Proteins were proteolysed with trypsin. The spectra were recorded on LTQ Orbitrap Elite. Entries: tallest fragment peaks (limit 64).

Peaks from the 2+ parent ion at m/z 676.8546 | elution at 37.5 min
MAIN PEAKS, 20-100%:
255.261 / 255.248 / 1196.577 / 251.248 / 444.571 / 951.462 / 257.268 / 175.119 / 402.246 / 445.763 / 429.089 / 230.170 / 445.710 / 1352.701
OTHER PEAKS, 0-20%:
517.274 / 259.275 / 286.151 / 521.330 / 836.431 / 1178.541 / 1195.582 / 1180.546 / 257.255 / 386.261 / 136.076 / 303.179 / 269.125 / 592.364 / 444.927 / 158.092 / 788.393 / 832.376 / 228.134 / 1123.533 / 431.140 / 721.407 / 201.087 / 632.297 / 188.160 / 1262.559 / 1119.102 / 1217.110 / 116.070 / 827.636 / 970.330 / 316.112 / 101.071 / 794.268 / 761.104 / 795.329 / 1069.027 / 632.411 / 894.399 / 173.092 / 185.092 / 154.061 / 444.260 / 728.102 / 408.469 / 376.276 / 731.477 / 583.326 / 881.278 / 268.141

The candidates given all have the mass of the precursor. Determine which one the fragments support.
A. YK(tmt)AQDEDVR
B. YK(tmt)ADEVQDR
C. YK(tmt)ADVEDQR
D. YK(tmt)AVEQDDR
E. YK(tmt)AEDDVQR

Chosen: E (YK(tmt)AEDDVQR). Matching the b and y ions to the spectrum gives 4 for A, 6 for B, 5 for C, 4 for D and 11 for E.

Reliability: firm, 99%
Peak annotations: 101.071 -> imm(Q), 136.076 -> imm(Y), 158.092 -> y1-NH3, 175.119 -> y1, 230.170 -> whole tag, 286.151 -> y2-NH3, 303.179 -> y2, 316.112 -> internal AED, 402.246 -> y3, 431.140 -> internal AEDD, 517.274 -> y4, 521.330 -> b2, 592.364 -> b3, 632.297 -> y5, 721.407 -> b4, 832.376 -> y7, 836.431 -> b5, 951.462 -> b6, 1352.701 -> parent